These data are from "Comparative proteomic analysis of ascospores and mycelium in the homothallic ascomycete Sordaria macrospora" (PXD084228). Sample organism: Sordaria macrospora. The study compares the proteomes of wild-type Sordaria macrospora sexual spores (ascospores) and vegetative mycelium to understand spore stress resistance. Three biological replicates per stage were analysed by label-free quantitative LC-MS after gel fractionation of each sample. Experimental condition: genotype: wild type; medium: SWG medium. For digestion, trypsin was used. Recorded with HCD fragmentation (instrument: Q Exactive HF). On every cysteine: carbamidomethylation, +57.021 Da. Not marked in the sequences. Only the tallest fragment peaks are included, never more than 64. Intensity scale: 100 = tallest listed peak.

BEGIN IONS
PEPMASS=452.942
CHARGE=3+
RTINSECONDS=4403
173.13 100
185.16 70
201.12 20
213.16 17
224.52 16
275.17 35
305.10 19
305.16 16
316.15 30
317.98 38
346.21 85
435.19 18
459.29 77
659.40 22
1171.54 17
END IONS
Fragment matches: y3 +GAK = 275.17 | y4 +A = 346.21 | y5 +I = 459.29 | y7 +SL = 659.40 | b2 +VI = 213.16 | y2-17 = 201.12 | a2 = 185.16 | internal-SLD = 316.15
ID: VISLDLGSLIAGAK
Probability correct: 90%
Modifications: none
Theoretical neutral mass: 1355.8024 Da
Explained intensity: 61%
Backbone bonds with an ion: 5 of 13
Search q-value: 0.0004
From protein: Clp ATPase C-terminal domain-containing protein (SMACR_05731, A0A8S8ZH05)
Protein's organism: Sordaria macrospora
Residues whose order the peaks leave open: V1-I2, S3-G7, S8-L9, G12-K14